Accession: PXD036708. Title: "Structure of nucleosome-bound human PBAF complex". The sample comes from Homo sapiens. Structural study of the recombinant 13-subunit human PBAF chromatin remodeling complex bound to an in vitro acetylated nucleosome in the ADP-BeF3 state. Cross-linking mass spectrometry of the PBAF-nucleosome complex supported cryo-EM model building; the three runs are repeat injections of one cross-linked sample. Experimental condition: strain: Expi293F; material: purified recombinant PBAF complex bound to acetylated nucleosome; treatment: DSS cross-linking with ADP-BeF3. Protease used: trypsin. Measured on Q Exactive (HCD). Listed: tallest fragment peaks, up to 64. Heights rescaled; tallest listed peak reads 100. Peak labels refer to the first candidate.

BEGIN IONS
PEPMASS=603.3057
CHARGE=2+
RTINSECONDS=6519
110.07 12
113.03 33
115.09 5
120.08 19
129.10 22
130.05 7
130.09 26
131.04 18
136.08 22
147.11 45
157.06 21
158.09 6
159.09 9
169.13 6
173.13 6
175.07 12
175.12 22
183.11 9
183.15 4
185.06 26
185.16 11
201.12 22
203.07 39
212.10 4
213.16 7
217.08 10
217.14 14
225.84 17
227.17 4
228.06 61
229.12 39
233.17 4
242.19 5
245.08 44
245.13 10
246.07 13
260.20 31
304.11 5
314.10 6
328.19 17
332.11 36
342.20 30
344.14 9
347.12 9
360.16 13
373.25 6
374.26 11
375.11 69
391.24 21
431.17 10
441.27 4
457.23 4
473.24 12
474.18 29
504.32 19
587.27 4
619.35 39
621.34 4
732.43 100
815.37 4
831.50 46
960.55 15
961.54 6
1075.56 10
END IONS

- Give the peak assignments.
  147.11 -> y(1) | 260.20 -> y(2) | 391.24 -> y(3) | 504.32 -> y(4) | 619.35 -> y(5) | 732.43 -> y(6) | 831.50 -> y(7) | 960.55 -> y(8) | 1075.56 -> y(9) | 131.04 -> b(1) | 246.07 -> b(2) | 375.11 -> b(3) | 474.18 -> b(4) | 587.27 -> b(5) | 815.37 -> b(7) | 129.10 -> y(1)-H2O | 130.09 -> y(1)-NH3 | 242.19 -> y(2)-H2O | 228.06 -> b(2)-H2O | 347.12 -> a(3) | 185.16 -> int VI-CO | 201.12 -> int EV-CO | 213.16 -> int VI | 217.08 -> int DE-CO | 217.14 -> int LM-CO | 229.12 -> int EV | 245.08 -> int DE | 245.13 -> int LM | 328.19 -> int VID | 342.20 -> int EVI | 344.14 -> int DEV | 360.16 -> int DLM | 441.27 -> int VIDL | 457.23 -> int DEVI | 473.24 -> int IDLM

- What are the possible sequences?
  1) (carb)-SDEVIDLMIK (prob. 0.90)

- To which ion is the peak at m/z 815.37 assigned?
  At m/z 815.37 the ion is b(7), which denotes the first 7 residues (SDEVIDL), charge 1+.

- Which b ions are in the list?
  b1, b2, b3, b4, b5 and b7.

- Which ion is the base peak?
  The peak at m/z 732.43 is the ion y(6), which here means the last 6 residues (IDLMIK), charge 1+.